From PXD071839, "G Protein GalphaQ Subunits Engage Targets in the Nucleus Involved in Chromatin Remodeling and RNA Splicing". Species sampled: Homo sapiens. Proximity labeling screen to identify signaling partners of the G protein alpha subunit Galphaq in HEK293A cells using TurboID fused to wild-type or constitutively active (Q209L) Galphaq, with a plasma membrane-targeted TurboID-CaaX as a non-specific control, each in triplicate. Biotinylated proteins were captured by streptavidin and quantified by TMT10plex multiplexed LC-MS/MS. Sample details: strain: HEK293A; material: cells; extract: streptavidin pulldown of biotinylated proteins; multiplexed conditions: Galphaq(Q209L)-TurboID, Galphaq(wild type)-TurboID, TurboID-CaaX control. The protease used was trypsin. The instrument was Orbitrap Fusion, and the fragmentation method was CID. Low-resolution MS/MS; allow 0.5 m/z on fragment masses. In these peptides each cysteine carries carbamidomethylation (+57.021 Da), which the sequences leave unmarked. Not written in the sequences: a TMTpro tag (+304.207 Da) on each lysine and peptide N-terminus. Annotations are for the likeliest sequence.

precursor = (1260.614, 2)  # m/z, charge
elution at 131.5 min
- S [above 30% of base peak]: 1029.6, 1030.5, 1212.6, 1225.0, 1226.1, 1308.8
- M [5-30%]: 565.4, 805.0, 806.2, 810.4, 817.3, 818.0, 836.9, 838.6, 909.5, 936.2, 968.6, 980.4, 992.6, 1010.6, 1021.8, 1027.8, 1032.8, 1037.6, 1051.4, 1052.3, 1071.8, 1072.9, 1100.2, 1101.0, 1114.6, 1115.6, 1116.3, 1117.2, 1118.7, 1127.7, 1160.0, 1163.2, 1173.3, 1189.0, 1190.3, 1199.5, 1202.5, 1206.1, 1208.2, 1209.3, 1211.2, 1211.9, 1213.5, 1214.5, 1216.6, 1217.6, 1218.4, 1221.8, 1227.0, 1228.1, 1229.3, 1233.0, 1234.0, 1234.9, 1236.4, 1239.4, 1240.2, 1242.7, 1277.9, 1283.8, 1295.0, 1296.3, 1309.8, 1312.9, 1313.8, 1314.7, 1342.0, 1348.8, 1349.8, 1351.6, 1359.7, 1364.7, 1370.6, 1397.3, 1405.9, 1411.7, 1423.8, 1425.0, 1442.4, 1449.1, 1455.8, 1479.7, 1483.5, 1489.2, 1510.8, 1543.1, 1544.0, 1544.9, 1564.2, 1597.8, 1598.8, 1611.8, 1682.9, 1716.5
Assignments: y7 838.6; y8 +A 909.5; y9 +A 980.4; y10 +G 1037.6; y13 +GTL 1308.8; y14 +N[+0.9840] 1423.8; y15 +S 1510.8; y16 +S 1597.8; b2 +ME 565.4; b5 +GST 810.4; b7 +IS 1010.6; b9 +SN[+0.9840] 1212.6; b11 +GT 1370.6; b14 +LGA 1611.8; b15 +A 1682.9; b7-H2O 992.6; a12 1455.8; b9+i 1213.5; y13+i 1309.8; y16+i 1598.8
Sequence: MEGSTISSN[+0.9840]GTLGAASNVFESR
Estimated confidence: 98%
Formula: C98[13C]7H171N27[15N]2O40S | Share of listed intensity explained: 26% | Backbone bonds with an ion: 11 of 21 | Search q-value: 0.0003 | Protein match: Microtubule-actin cross-linking factor 1, isoforms 6/7 (MACF1, O94854) | Position in protein: 65-86 | Neutral mass: 2519.213 Da